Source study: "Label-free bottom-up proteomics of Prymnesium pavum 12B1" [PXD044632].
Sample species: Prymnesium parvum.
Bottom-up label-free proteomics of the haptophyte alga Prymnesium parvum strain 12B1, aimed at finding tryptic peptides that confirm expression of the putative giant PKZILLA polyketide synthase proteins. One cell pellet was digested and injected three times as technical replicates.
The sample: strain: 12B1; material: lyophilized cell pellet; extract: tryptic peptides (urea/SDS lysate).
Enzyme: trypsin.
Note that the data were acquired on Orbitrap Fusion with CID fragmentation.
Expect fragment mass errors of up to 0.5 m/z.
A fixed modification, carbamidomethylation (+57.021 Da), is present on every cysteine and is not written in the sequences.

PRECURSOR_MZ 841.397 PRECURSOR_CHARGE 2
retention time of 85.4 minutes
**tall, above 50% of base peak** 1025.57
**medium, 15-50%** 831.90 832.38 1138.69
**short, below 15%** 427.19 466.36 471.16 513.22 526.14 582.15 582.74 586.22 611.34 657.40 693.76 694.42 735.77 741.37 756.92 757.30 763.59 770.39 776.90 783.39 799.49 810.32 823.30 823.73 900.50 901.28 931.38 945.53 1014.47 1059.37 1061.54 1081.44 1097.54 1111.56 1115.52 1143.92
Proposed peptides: {"EEADVLPGHIWMER": 0.90}
PTMs: none
Calculated mass: 1680.7930 Da
Explained intensity: 44%
Bonds covered: 3 of 13
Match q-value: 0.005
Protein: Uncharacterized protein (AB1Y20_019981, A0AB34JTT7)
Taxon: Prymnesium parvum
Measured neutral mass: 1680.779 Da
Stretches of unproven order: E1-V5, P7-I10, W11-R14
Identified fragments:
b4-H2O: 427.19
b5-H2O: 526.14
b6: 657.40
precursor-H2O^2+: 832.38
y8: 1025.57
b10: 1061.54
y9: 1138.69